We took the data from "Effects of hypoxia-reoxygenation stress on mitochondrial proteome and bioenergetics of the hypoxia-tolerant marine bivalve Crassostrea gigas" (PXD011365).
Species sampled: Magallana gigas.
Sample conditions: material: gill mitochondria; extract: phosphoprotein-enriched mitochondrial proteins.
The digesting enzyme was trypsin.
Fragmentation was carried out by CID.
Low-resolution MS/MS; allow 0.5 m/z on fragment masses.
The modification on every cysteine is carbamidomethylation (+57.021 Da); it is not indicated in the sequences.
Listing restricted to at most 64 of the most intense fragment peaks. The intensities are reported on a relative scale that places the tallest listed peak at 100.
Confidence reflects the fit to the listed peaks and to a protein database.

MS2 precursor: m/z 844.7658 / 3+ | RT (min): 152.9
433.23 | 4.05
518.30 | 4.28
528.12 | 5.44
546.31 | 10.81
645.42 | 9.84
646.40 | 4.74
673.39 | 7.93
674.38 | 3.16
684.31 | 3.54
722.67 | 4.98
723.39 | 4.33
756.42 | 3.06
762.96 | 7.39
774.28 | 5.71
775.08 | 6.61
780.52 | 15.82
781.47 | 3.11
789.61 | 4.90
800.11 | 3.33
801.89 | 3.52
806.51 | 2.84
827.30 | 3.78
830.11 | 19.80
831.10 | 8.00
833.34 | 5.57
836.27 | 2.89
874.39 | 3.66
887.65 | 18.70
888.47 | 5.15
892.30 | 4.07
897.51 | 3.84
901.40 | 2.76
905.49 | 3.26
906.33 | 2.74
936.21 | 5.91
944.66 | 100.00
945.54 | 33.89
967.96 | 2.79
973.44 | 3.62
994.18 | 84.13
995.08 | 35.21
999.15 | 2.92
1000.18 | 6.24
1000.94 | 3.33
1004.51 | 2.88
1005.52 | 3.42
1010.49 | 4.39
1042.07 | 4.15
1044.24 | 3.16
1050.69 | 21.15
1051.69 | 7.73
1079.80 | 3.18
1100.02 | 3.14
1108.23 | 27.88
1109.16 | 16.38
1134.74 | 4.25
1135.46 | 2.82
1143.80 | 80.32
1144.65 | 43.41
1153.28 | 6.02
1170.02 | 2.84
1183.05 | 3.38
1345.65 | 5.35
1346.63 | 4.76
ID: FVADLVNDVDVPMIINATAHYSK - very strong
Formula: C114H178N28O35S
Error: +1.0 ppm
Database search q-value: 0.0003
Neutral mass: 2531.276 Da
Peak annotations:
433.23 | 4.05 = b4
518.30 | 4.28 = ?
528.12 | 5.44 = ?
546.31 | 10.81 = b5
645.42 | 9.84 = b6
646.40 | 4.74 = b6 isotope
673.39 | 7.93 = y12++
674.38 | 3.16 = ?
684.31 | 3.54 = ?
722.67 | 4.98 = ?
723.39 | 4.33 = ?
756.42 | 3.06 = ?
762.96 | 7.39 = ?
774.28 | 5.71 = ?
775.08 | 6.61 = ?
780.52 | 15.82 = y14++
781.47 | 3.11 = ?
789.61 | 4.90 = ?
800.11 | 3.33 = ?
801.89 | 3.52 = ?
806.51 | 2.84 = ?
827.30 | 3.78 = ?
830.11 | 19.80 = y15++
831.10 | 8.00 = ?
833.34 | 5.57 = ?
836.27 | 2.89 = ?
874.39 | 3.66 = ?
887.65 | 18.70 = y16++
888.47 | 5.15 = ?
892.30 | 4.07 = ?
897.51 | 3.84 = ?
901.40 | 2.76 = ?
905.49 | 3.26 = ?
906.33 | 2.74 = ?
936.21 | 5.91 = ?
944.66 | 100.00 = y17++
945.54 | 33.89 = ?
967.96 | 2.79 = ?
973.44 | 3.62 = b9
994.18 | 84.13 = y18++
995.08 | 35.21 = ?
999.15 | 2.92 = ?
1000.18 | 6.24 = ?
1000.94 | 3.33 = ?
1004.51 | 2.88 = y9
1005.52 | 3.42 = ?
1010.49 | 4.39 = ?
1042.07 | 4.15 = ?
1044.24 | 3.16 = ?
1050.69 | 21.15 = y19++
1051.69 | 7.73 = ?
1079.80 | 3.18 = ?
1100.02 | 3.14 = ?
1108.23 | 27.88 = y20++
1109.16 | 16.38 = ?
1134.74 | 4.25 = ?
1135.46 | 2.82 = ?
1143.80 | 80.32 = y21++
1144.65 | 43.41 = ?
1153.28 | 6.02 = ?
1170.02 | 2.84 = ?
1183.05 | 3.38 = ?
1345.65 | 5.35 = y12
1346.63 | 4.76 = y12 isotope